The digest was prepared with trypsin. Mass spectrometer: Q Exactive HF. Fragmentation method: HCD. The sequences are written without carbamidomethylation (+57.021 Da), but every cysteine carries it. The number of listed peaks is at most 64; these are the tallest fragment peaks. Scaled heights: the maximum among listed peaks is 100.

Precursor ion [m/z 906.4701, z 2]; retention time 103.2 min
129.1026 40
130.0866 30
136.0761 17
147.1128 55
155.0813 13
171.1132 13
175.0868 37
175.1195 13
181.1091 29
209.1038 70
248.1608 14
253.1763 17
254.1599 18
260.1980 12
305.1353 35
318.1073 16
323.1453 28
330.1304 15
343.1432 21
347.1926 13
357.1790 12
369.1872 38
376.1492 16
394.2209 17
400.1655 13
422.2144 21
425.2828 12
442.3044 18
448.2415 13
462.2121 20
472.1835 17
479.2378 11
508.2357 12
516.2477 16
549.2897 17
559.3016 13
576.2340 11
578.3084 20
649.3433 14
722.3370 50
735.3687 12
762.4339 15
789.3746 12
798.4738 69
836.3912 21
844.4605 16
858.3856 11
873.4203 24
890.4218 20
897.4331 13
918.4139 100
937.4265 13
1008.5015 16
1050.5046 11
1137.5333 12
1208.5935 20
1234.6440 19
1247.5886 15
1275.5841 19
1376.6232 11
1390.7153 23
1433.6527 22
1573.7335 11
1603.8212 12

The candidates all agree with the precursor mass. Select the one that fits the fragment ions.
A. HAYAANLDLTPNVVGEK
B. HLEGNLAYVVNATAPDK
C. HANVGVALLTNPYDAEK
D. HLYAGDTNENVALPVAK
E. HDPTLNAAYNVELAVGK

C, i.e. HANVGVALLTNPYDAEK.

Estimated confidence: very high
Annotation: 129.1026 = y1-H2O, 130.0866 = y1-NH3, 136.0761 = imm(Y), 147.1128 = y1, 181.1091 = a2, 209.1038 = b2, 305.1353 = b3-H2O, 323.1453 = b3, 347.1926 = y3, 376.1492 = internal PYD, 394.2209 = a4, 422.2144 = b4, 462.2121 = y4, 479.2378 = b5, 576.2340 = internal PYDAE, 578.3084 = b6, 649.3433 = b7, 722.3370 = y6, 762.4339 = b8, 836.3912 = y7, 937.4265 = y8, 1050.5046 = y9, 1234.6440 = y11, 1390.7153 = y13, 1603.8212 = y15